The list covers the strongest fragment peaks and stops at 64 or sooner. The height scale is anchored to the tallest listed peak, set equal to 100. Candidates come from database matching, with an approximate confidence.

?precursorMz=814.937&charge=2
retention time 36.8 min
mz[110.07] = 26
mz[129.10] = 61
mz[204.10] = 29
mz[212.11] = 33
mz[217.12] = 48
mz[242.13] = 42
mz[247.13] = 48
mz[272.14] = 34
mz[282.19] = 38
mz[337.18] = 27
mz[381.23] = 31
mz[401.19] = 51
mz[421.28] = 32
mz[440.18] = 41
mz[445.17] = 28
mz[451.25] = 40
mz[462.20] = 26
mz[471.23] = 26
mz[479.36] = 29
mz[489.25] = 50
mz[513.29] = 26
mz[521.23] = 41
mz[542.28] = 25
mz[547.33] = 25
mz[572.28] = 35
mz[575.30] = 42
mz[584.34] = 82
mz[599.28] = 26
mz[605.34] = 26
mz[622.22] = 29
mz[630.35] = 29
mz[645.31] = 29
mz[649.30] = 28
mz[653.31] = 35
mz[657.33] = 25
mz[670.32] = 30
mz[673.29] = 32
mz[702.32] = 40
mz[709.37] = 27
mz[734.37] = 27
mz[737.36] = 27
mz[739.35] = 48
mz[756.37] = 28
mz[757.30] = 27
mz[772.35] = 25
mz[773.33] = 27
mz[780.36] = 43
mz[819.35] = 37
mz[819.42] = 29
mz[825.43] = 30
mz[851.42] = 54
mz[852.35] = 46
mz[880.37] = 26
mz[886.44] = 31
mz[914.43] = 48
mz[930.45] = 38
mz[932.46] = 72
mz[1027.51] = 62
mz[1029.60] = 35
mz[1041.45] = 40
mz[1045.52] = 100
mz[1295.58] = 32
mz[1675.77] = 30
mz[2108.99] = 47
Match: LLDENSM(ox)LIPIAVGGA, probability 0.90
Modifications: oxidation on M7; Elemental formula: C71H121N17O24S; Calculated mass: 1627.8491 Da; Protein match: Lysosome-associated membrane glycoprotein 1 (LAMP1, P11279); Residues: 376-391; Observed mass: 1627.859 Da; Residues whose order the peaks leave open: L1-E4, N5-M7, P10-V13, G14-A16
Peak identities: y3 (204.10), y7 (584.34), b4 (471.23), b7 (819.35), b8 (932.46), b9 (1045.52), b8-H2O (914.43), b9-H2O (1027.51)

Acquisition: The origin of the sample is Homo sapiens. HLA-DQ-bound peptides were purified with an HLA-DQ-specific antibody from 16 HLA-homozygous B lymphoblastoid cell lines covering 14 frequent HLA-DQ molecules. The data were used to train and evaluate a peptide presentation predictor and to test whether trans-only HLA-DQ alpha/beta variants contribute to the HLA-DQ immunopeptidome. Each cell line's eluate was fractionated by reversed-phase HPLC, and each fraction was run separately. The experiment did not involve protease digestion of the sample. Recorded on TripleTOF 5600.